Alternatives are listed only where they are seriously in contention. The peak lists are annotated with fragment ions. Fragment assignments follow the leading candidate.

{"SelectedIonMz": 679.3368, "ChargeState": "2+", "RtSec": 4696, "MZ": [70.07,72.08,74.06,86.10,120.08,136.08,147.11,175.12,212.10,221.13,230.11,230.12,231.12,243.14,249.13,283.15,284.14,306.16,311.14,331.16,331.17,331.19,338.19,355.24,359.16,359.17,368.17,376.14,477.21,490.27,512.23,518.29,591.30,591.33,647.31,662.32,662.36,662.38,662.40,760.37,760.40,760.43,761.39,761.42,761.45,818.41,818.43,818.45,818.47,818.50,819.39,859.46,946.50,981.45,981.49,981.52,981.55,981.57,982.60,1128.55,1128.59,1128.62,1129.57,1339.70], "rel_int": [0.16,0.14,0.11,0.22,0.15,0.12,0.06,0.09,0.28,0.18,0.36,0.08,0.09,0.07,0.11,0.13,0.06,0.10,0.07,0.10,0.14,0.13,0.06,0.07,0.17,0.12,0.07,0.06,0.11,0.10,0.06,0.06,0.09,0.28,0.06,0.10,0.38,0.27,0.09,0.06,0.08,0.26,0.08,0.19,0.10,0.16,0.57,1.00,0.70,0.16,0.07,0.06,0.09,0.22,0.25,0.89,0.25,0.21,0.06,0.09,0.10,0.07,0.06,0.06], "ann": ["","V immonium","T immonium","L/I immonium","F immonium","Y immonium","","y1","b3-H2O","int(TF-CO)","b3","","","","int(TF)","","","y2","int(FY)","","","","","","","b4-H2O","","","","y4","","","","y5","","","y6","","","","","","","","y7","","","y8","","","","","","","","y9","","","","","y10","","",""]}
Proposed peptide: GATFYGVATALMR (0.99)
Mods: none; Formula: C61H96N16O17S; Monoisotopic mass: 1356.6860 Da; Precursor mass error: -19.8 ppm; Share of listed intensity explained: 45%; Bonds covered: 9 of 12; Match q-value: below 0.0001; Protein match: L-lactate dehydrogenase (ldh, A5VJF6); Protein positions: 228-240; Species: Limosilactobacillus reuteri; Order not shown by the fragments: G1-T3, A10-L11

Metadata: Conditions of this sample: organism: Lactobacillus reuteri; strain: ATCC 23272; material: cell pellet; time: 60 h growth; medium: MRS broth, anaerobic. Protease used: trypsin. For these measurements the instrument was TripleTOF 5600.